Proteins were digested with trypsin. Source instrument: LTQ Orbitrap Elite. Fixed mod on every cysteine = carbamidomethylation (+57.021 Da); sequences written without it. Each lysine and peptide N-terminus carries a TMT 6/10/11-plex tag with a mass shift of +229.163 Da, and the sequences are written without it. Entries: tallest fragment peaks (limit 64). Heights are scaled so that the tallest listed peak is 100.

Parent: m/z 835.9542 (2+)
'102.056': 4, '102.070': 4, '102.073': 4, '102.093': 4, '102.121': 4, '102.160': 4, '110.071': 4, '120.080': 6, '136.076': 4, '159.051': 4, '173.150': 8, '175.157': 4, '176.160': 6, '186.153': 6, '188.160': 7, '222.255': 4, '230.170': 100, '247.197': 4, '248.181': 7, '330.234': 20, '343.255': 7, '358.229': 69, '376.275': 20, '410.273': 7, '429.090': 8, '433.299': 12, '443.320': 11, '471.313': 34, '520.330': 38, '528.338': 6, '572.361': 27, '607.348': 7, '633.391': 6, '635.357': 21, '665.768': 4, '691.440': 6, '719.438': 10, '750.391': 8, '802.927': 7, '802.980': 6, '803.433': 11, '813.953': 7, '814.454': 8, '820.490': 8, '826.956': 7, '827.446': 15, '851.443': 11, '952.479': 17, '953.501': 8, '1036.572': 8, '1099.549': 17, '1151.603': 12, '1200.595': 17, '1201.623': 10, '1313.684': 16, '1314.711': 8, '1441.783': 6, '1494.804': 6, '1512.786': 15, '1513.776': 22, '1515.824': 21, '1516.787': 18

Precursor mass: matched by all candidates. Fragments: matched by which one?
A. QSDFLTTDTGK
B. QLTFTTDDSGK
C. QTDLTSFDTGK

B, which is QLTFTTDDSGK. Matched b and y ions stand at 4 for A, 15 for B and 4 for C.

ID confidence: confident
Peak labels:
m/z 376.275: y1
m/z 433.299: y2
m/z 520.330: y3
m/z 635.357: y4
m/z 750.391: y5
m/z 851.443: y6
m/z 952.479: y7
m/z 1099.549: y8
m/z 1200.595: y9
m/z 1313.684: y10
m/z 358.229: b1
m/z 471.313: b2
m/z 572.361: b3
m/z 719.438: b4
m/z 820.490: b5
m/z 330.234: a1
m/z 443.320: a2
m/z 691.440: a4
m/z 826.956: p-H2O(2+)
m/z 827.446: p-NH3(2+)
m/z 120.080: immonium F
m/z 230.170: whole tag